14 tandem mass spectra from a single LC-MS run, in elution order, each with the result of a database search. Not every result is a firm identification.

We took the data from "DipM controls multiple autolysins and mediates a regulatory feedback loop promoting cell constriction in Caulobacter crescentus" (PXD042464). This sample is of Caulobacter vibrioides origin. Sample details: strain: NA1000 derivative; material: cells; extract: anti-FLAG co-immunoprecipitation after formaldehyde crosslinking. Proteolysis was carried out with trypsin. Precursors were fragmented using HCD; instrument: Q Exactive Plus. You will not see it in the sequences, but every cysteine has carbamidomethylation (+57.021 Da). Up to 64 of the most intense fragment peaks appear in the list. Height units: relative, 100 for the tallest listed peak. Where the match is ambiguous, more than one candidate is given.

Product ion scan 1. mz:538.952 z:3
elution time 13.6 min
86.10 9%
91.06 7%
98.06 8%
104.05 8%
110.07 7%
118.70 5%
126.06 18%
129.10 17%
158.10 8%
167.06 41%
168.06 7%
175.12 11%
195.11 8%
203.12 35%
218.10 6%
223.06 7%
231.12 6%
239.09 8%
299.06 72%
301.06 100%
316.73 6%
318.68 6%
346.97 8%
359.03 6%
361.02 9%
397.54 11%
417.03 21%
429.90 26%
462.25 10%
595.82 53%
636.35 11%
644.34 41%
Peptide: MVPPPEAEKPQHVR
Match confidence: 90%
Annotation:
imm M 104.05
imm H 110.07
y1 175.12
a2 203.12
b2 231.12
y5(2+) 318.68
y11(3+) 429.90
y12(3+) 462.25
y10(2+) 595.82
y5 636.35
y11(2+) 644.34

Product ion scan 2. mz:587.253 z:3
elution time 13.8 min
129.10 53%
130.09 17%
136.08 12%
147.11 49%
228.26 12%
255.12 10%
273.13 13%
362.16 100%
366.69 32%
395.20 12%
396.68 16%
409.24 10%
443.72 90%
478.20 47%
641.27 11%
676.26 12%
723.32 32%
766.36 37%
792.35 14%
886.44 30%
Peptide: no peptide assigned

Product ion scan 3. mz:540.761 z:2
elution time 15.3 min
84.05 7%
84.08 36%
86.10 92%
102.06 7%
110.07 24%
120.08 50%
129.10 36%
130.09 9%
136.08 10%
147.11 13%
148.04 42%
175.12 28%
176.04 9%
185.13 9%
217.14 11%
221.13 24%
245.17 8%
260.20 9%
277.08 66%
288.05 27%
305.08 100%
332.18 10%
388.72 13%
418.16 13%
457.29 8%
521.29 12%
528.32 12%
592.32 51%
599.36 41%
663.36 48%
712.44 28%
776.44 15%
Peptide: none found

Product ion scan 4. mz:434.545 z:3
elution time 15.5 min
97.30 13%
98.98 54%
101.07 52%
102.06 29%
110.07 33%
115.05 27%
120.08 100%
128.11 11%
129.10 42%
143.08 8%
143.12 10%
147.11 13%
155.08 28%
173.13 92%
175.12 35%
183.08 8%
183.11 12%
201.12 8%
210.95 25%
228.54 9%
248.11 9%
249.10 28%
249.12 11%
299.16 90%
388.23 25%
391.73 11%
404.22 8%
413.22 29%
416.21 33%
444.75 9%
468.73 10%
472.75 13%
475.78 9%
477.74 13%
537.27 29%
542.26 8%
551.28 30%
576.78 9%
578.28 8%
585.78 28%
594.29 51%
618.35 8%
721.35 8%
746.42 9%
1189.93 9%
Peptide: EAFELDHRER
Match confidence: 85%
Runners-up: other (confidence 15%)
Annotation:
a1 102.06
imm H 110.07
imm F 120.08
y1 175.12
b2-H2O 183.08
y4(2+) 299.16
y6-H2O(2+) 404.22
y6(2+) 413.22
y7-H2O(2+) 468.73
y7(2+) 477.74
y8-H2O(2+) 542.26
y8(2+) 551.28
y9-NH3(2+) 578.28

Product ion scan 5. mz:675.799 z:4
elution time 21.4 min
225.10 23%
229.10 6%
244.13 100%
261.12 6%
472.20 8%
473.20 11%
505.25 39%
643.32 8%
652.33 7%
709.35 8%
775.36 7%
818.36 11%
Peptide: SHKIGEVHDGAATMDWM(ox)EQEQER
Match confidence: 45%
Runners-up: SHKIGEVHDGAATM(ox)DWMEQEQER (confidence 10%); other (confidence 45%)
The peaks do not settle the modification site.
Annotation under the best match:
b2 225.10
int(AAT) 244.13
b13-H2O(2+) 643.32
b13(2+) 652.33
b15(2+) 775.36
y6 818.36

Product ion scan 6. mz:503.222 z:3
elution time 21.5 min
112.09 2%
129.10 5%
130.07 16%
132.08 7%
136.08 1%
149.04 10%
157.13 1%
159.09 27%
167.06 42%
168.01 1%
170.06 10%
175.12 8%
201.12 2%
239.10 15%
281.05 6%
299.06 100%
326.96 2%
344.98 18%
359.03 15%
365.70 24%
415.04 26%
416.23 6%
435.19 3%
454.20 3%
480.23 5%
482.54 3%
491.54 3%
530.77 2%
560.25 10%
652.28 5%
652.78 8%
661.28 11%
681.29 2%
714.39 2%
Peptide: not identified

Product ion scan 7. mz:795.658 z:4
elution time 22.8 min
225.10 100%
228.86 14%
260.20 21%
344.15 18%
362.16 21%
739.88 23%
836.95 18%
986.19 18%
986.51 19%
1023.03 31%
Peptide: SHHALGANSFIEDKDTGELRRPHHVDLK
Match confidence: 60%
Runners-up: other (confidence 40%)
Annotation:
b2 225.10
y2 260.20
b3-H2O 344.15
b3 362.16
y14(2+) 836.95
y17(2+) 1023.03

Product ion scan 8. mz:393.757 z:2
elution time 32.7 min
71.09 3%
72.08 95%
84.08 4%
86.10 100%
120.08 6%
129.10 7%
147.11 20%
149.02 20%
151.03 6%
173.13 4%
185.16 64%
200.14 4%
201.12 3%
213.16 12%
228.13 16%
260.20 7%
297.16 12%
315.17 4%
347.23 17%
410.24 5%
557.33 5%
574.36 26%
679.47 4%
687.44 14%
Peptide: VLKDALK
Match confidence: 65%
Runners-up: other (confidence 35%)
Annotation:
imm V 72.08
imm K-NH3 84.08
imm L/I 86.10
y1-H2O 129.10
y1 147.11
a2 185.16
b2 213.16
y2 260.20
int(KDA) 315.17
y5-NH3 557.33
y5 574.36
y6 687.44

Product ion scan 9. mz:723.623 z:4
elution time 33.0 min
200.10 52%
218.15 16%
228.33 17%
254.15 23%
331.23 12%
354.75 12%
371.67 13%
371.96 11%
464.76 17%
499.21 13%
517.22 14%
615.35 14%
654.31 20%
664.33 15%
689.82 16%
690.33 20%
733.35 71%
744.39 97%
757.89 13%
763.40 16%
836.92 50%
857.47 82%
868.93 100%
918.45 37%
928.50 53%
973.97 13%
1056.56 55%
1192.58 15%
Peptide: no confident match
Seems to contain ions of: KVTTNAEIAQVGTISANGDKEVGEM(ox)IAK (4+), giving y2 218.15, y3 331.23, b6 615.35, y6 664.33, b7 744.39, y7 763.40, b8 857.47, b9 928.50, b10 1056.56

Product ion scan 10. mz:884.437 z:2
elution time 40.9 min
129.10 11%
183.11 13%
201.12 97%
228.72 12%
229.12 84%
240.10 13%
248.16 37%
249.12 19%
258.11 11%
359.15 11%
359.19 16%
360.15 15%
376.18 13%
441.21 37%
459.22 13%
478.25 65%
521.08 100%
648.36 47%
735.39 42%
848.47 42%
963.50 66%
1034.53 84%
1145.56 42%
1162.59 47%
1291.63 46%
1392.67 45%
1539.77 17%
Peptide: unassigned

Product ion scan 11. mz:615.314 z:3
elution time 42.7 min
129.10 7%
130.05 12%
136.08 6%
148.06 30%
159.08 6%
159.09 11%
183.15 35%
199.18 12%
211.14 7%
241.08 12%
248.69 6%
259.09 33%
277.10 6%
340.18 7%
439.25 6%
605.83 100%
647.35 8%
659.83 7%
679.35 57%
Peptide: LIDHRLELYGM(ox)PLEE
Match confidence: 90%
Annotation:
y1-H2O 130.05
imm Y 136.08
y1 148.06
int(PL-CO) 183.15
a2 199.18
int(PL) 211.14
y2-H2O 259.09
y2 277.10
b7(2+) 439.25
b10(2+) 605.83
b11(2+) 679.35

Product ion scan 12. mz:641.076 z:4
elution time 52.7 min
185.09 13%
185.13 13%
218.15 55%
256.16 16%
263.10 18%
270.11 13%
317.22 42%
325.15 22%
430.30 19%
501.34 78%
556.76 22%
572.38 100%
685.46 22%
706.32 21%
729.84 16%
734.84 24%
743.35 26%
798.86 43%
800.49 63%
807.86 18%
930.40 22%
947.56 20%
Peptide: ETGMPHGVIAHSPDGQFDLAALVAK
Match confidence: 90%
Annotation:
int(SP) 185.09
int(IA) 185.13
y2 218.15
int(LAA) 256.16
int(FD) 263.10
b3-H2O 270.11
y3 317.22
y4 430.30
y5 501.34
b11-H2O(2+) 556.76
y6 572.38
y7 685.46
b14-H2O(2+) 706.32
b15-H2O(2+) 734.84
b16-H2O(2+) 798.86
y8 800.49
b16(2+) 807.86
b18-NH3(2+) 930.40
y9 947.56

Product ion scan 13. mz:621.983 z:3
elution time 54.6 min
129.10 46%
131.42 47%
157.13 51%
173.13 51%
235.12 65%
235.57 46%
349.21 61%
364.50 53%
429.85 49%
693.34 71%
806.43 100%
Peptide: ALM(ox)GEVIEQALNETTTK
Match confidence: 60%
Runners-up: other (confidence 40%)
Annotation:
y1-H2O 129.10
a2 157.13
y3 349.21
y6 693.34
y7 806.43

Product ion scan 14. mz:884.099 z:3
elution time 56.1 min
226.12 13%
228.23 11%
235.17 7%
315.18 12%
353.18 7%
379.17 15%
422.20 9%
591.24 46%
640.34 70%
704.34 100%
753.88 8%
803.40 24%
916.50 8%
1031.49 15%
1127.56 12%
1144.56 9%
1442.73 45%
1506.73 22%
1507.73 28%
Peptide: QIQSLEQM(ox)GIPAGSYDLVPLDGM(ox)R
Match confidence: 90%
Annotation:
int(PAG) 226.12
y3-CH4SO 315.18
b3-NH3 353.18
y3 379.17
int(PAGSYD) 591.24
y6-CH4SO 640.34
y6 704.34
y14(2+) 753.88
y7 803.40
y8 916.50
b9 1031.49
b10 1144.56
y14-CH4SO 1442.73
y14 1506.73
y14 M+1 1507.73